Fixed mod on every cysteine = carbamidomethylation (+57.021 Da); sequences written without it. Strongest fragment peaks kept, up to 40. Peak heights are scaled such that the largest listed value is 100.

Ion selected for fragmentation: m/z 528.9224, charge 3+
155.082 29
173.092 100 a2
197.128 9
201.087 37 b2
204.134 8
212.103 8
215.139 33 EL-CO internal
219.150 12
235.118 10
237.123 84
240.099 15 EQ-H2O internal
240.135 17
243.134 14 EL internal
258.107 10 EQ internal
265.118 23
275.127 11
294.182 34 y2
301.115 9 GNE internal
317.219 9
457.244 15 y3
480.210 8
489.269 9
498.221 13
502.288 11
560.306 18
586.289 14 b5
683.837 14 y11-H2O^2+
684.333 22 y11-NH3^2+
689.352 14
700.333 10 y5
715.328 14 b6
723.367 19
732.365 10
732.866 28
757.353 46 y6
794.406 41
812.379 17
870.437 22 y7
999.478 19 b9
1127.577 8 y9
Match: AEQEKELGNEYFK
Reliability: high
Modifications: none; Theoretical neutral mass: 1583.7468 Da; Error: -0.9 ppm; Protein match: Stress-induced-phosphoprotein 1 (HOP, Q5CCL7); Location: 361-373; Neutral mass: 1583.745 Da; Residues the ladder does not order: A1-E2, Q3-E4, F12-K13

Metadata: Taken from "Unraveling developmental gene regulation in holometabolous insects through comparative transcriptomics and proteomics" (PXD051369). The sample under study is from Bombyx mori. Recorded for this sample: material: whole animal; time: egg, freshly laid (white); stage: egg. Protease used: trypsin. Note that the data were acquired on Orbitrap Exploris 480 with HCD fragmentation.